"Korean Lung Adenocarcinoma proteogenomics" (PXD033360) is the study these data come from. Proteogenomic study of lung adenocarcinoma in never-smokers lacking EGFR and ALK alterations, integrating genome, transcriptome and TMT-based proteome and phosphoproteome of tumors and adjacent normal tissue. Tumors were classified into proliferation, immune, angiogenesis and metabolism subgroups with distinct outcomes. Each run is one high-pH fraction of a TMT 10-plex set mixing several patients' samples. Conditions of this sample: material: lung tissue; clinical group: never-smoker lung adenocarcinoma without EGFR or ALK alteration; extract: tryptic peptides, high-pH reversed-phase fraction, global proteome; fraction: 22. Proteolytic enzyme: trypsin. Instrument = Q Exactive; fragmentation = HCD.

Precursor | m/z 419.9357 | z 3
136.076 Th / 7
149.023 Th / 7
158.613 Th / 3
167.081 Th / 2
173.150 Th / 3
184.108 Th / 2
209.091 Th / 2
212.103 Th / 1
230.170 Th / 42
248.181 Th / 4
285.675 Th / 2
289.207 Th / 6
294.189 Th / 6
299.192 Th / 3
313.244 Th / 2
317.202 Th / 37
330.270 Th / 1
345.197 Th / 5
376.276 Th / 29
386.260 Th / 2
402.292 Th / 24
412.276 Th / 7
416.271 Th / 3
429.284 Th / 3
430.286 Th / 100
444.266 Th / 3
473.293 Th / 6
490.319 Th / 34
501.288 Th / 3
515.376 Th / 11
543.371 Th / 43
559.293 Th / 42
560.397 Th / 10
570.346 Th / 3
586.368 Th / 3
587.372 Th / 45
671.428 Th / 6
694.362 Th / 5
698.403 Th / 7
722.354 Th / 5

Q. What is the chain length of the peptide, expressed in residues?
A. 7 residues in total.

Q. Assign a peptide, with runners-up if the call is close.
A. [+229.1629]-SLLQPNK[+229.1629] (confidence 0.99)

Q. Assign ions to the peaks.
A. {"430.286": "b2", "587.372": "y3", "543.371": "b3", "230.170": "cleaved tag", "317.202": "b1", "490.319": "y2", "376.276": "y1", "402.292": "a2", "515.376": "a3", "698.403": "y4-17", "412.276": "b2-18", "671.428": "b4", "289.207": "a1", "294.189": "y3^2+", "473.293": "y2-17", "570.346": "y3-17", "184.108": "PN-28 internal", "285.675": "y3-17^2+", "212.103": "PN internal"}

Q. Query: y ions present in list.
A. y1, y2 and y3.

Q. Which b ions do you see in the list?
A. b1, b2, b3 and b4.

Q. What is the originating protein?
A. Complement component C8 alpha chain (C8A, P07357), residues 62 to 68.